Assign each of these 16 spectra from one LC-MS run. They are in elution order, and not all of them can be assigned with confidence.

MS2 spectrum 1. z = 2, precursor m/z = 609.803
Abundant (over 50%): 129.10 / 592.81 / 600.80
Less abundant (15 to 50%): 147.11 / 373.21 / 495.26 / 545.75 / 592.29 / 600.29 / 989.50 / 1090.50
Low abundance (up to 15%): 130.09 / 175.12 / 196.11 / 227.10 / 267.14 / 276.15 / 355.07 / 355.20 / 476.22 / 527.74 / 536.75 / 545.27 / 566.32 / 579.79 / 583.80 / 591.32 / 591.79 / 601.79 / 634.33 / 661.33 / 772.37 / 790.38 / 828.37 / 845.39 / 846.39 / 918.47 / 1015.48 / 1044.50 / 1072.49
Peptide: unassigned

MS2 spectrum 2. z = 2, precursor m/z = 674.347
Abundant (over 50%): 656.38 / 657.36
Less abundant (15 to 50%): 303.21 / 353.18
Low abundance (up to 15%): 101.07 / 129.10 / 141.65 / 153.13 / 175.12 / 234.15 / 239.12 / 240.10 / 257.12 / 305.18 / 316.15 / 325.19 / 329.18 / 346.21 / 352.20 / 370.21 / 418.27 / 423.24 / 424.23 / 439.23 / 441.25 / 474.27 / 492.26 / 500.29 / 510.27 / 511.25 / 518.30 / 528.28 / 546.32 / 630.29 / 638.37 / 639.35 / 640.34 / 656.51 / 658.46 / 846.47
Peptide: unassigned

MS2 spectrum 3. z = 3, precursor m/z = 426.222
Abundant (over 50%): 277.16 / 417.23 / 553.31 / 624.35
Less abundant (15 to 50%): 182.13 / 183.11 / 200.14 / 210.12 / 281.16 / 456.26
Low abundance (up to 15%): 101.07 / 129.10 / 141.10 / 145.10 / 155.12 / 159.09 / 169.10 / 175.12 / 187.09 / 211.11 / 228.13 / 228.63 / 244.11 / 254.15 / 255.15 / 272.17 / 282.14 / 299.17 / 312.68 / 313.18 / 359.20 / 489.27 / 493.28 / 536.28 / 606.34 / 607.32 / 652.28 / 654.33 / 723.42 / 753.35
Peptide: no reliable match
A peptide near this m/z would explain some peaks: QVAPPSPR, charge 2, m/z 426.24; its peaks: y1 (175.12), b2 (228.13), y2 (272.17), b3 (299.17), y3 (359.20), y4 (456.26), b5 (493.28), y5 (553.31), y6 (624.35), y7 (723.42)

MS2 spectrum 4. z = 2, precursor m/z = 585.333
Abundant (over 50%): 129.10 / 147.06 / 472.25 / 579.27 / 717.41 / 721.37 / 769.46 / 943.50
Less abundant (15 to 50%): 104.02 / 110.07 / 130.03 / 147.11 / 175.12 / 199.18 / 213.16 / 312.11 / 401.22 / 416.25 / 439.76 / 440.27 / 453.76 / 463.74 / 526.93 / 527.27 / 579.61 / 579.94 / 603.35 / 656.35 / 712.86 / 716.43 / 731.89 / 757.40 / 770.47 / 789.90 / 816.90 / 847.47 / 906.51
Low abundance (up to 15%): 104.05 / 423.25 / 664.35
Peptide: no peptide assigned

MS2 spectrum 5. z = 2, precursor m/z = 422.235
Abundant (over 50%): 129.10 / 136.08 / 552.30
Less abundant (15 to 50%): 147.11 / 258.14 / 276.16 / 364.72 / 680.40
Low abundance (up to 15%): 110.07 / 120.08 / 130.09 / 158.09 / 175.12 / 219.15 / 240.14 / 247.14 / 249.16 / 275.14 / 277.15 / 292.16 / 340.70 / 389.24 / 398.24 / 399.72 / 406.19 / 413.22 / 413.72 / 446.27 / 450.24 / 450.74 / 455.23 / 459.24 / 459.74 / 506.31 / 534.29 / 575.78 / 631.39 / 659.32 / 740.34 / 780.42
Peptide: unidentified

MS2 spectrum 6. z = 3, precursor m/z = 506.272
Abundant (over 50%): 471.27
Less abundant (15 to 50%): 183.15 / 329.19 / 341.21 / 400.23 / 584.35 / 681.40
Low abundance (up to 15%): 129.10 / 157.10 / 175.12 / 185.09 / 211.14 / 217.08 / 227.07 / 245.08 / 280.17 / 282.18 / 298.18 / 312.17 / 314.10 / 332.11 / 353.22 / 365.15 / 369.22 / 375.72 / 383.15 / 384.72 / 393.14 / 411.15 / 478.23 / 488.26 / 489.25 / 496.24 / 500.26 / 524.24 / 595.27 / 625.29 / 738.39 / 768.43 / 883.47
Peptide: unknown

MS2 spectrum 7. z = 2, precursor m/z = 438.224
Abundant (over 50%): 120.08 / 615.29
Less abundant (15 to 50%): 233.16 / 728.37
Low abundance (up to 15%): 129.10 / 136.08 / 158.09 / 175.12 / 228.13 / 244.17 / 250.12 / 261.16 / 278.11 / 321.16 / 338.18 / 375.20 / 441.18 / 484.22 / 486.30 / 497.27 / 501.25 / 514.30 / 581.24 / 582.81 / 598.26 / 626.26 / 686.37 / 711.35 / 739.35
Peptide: unidentified

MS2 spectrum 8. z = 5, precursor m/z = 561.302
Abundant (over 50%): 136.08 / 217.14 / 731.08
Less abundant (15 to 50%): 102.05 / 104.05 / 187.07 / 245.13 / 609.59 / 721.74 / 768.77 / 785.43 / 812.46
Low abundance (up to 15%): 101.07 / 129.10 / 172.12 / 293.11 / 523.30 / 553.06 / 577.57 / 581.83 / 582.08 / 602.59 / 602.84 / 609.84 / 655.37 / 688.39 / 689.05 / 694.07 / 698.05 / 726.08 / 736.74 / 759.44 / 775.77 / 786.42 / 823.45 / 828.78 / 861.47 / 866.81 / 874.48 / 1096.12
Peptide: no peptide assigned

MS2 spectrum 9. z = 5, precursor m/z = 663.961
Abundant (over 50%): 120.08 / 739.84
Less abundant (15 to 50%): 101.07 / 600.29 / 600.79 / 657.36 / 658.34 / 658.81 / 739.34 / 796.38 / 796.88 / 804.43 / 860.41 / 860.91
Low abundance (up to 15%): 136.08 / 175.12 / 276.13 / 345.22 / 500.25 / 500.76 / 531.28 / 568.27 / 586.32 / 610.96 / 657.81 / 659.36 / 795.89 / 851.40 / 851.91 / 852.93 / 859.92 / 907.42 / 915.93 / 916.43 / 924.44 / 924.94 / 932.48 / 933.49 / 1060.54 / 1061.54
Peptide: none found
A peptide near this m/z would explain some peaks: KGESLAAFQQIYDAEYGYRDVAR, charge 4, m/z 663.33; its peaks: y1 (175.12), y3 (345.22), b6 (586.32), b7 (657.36), b8 (804.43), b9 (932.48), b10 (1060.54)

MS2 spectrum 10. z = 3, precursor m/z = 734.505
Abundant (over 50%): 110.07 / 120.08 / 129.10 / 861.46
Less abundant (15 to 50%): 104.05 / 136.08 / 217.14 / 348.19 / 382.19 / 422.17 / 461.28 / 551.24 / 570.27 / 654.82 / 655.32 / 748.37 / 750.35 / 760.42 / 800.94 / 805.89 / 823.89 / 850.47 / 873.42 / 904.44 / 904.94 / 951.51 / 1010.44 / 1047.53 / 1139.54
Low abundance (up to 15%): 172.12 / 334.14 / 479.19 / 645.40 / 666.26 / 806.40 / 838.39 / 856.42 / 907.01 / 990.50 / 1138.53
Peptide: no confident match

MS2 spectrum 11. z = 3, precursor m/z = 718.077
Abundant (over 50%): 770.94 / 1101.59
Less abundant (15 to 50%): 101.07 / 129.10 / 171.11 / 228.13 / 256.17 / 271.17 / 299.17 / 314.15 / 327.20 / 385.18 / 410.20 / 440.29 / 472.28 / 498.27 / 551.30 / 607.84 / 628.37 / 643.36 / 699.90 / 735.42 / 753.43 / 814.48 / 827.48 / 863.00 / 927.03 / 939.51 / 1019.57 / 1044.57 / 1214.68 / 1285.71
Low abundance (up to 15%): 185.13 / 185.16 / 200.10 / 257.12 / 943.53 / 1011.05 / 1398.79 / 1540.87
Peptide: IGGAQAIAALALGTESVRPVEK isolated at M+1 (probable)
Theoretical neutral mass: 2150.2059 Da
Residues the ladder does not order: T14-E15, S16-V17, P19-K22
Fragment assignments: y10 (1101.59), y15++ (770.94), y17++ (863.00), y16++ (827.48), y12 (1285.71), y11 (1214.68), y21++ (1019.57), b3 (228.13), y14++ (735.42), int(AIAA) (327.20), int(AIA) (256.17), b6 (498.27), y7 (814.48), y9 (1044.57), a4 (271.17), y12++ (643.36), y18++ (927.03), y10++ (551.30), y13++ (699.90), b2 (171.11), b9 (753.43), b5-NH3 (410.20), y1-H2O (129.10), int(GGAQ) (314.15), y11++ (607.84), immonium Q (101.07), b4 (299.17), y4 (472.28), y5 (628.37), y21-NH3++ (1011.05), int(GAQ) (257.12), y13 (1398.79), int(AI) (185.13), y15 (1540.87), int(AQ) (200.10)

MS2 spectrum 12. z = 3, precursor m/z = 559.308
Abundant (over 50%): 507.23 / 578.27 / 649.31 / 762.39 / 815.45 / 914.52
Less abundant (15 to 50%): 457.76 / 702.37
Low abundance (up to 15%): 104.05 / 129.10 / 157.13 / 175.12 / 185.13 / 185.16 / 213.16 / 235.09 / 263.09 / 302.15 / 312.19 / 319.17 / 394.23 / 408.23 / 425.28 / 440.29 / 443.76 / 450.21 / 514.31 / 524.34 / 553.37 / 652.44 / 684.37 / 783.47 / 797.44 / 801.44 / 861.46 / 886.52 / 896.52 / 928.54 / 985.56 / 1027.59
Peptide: unassigned

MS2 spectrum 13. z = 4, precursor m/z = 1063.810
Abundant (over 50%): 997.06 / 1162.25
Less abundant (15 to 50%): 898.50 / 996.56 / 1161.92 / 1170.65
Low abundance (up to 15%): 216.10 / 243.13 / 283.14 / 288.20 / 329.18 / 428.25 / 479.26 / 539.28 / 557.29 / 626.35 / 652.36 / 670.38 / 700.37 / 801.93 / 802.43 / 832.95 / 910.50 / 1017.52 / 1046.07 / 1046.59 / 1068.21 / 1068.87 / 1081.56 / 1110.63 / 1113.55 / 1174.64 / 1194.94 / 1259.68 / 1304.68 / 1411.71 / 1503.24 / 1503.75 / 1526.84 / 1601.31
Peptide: no confident match

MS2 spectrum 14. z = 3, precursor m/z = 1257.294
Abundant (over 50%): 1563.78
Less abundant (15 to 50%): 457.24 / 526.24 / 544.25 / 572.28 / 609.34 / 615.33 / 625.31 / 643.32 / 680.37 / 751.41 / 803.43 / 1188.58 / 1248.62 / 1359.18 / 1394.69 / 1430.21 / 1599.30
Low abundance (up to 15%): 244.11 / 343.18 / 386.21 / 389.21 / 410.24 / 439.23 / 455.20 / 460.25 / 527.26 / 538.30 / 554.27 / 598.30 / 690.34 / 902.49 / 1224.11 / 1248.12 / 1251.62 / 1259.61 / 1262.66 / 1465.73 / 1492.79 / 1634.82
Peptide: unidentified

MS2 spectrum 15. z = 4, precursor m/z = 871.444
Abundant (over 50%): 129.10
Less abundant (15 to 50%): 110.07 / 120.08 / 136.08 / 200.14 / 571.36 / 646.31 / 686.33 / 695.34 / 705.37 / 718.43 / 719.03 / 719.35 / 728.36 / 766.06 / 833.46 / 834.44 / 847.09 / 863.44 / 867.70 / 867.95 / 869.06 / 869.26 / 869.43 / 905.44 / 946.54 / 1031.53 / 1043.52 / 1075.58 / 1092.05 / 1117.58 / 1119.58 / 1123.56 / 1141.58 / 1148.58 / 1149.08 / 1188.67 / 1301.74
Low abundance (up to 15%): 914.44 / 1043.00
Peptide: unassigned

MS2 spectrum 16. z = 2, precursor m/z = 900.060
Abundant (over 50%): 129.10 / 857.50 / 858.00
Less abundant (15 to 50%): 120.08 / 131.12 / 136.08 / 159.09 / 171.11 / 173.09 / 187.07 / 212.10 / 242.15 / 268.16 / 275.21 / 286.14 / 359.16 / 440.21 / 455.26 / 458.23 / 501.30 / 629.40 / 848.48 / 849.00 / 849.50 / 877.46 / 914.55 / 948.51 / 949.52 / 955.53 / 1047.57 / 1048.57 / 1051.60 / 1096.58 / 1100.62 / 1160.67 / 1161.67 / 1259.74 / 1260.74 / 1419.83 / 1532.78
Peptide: unknown

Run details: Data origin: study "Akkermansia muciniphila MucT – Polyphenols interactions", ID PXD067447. The sample originates from Akkermansia muciniphila ATCC BAA-835. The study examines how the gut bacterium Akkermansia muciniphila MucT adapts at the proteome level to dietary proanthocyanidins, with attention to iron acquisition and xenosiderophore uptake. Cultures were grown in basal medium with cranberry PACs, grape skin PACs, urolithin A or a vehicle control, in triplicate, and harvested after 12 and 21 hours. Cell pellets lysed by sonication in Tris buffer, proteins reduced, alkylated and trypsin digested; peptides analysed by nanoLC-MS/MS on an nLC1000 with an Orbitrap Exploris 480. Sample conditions: strain: MucT (ATCC BAA-835); material: cells; medium: basal medium; treatment: vehicle control; time: 12 h. The proteins were cleaved with trypsin. Which instrument and fragmentation? Orbitrap Exploris 480 and HCD.